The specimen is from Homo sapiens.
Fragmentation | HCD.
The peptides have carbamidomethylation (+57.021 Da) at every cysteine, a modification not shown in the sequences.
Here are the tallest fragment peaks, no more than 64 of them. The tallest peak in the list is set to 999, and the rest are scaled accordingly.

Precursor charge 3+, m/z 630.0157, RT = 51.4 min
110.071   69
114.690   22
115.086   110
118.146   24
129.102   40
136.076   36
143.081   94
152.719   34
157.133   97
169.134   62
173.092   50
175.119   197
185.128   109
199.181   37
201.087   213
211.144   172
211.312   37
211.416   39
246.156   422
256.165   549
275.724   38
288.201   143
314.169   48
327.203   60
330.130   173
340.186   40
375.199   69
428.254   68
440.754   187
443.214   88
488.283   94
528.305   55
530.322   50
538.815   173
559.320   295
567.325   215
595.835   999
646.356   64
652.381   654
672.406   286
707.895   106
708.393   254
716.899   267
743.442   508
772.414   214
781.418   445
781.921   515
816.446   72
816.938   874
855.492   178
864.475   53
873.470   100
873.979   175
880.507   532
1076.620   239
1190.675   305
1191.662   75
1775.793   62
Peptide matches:
1. AALAEELGGPVHALAIQ[+0.9840]AR: 99%
Modifications: deamidation on Q17
Molecular formula: C83H138N24O26
Intensity explained: 85%
Cleavages seen: 16 of 18
Residues whose order the peaks leave open: P10-V11
Annotated peaks: H immonium (110.071), a2 (115.086), b2 (143.081), AL-CO internal (157.133), AE-CO internal (173.092), y1 (175.119), AL internal (185.128), AE internal (201.087), y2 (246.156), b3 (256.165), LAE internal (314.169), b4 (327.203), AEE internal (330.130), y3 (375.199), y8^2 (440.754), LAEE internal (443.214), y4 (488.283), y10^2 (538.815), y5 (559.320), y11^2 (567.325), y12^2 (595.835), y13^2 (652.381), y6 (672.406), y14-H2O^2 (707.895), y14-NH3^2 (708.393), y14^2 (716.899), y7 (743.442), y15-H2O^2 (772.414), y15^2 (781.418), y15^2+i (781.921), y16^2 (816.938), y17-H2O^2 (864.475), y8 (880.507), y10 (1076.620), y12 (1190.675)